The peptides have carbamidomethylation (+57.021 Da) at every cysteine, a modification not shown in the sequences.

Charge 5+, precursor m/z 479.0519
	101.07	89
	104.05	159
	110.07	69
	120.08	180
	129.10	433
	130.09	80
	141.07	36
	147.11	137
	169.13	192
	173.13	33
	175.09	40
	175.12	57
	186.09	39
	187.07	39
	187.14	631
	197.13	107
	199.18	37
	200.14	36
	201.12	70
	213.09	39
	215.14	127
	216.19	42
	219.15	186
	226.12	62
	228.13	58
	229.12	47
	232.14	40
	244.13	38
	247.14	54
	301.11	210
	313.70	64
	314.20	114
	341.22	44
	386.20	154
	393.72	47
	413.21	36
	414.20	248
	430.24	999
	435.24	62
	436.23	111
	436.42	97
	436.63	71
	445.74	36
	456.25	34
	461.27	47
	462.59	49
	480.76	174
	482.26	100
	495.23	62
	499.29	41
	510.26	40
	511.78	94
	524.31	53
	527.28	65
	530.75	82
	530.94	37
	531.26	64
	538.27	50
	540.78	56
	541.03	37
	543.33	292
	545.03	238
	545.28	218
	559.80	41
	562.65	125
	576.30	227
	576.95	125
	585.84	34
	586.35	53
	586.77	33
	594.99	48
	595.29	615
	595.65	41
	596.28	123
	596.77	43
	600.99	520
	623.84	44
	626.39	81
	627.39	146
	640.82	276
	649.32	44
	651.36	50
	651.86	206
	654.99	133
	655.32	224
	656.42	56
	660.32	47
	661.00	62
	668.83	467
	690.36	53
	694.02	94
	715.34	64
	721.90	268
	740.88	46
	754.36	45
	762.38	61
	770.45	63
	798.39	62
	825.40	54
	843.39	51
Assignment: TLPVQEKDTVEESARPHLEGR, 99%
PTMs: none | Calculated monoisotopic mass: 2390.2190 Da | Explained intensity: 20% | Cleavages seen: 11 of 20 | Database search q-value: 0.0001 | Source protein: NADH:ubiquinone oxidoreductase core subunit V3 (Ndufv3, Q3U422) | Protein positions: 378-398 | Species: Mus musculus | Neutral mass: 2390.223 Da
Peaks accounted for: 101.07 [imm(Q)], 110.07 [imm(H)], 175.12 [y1], 187.14 [a2], 197.13 [b2-18], 215.14 [b2], 232.14 [y2], 436.23 [y19^5], 436.42 [y19^5 iso1], 436.63 [y19^5 iso2], 456.25 [b8^2], 511.78 [y9^2], 576.30 [y10^2], 640.82 [y11^2], 661.00 [y17^3], 690.36 [y12^2], 694.02 [y18^3], 740.88 [y13^2], 798.39 [y14^2]

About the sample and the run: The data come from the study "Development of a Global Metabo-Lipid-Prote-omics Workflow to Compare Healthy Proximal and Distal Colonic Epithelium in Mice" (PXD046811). Sample organism: Mus musculus. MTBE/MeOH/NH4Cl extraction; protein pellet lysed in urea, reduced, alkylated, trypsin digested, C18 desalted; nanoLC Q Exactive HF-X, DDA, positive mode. Sample details: genotype: wild type; health: healthy. Digestion was done with trypsin. Peptides were fragmented with HCD and the spectra were recorded on Q Exactive HF-X.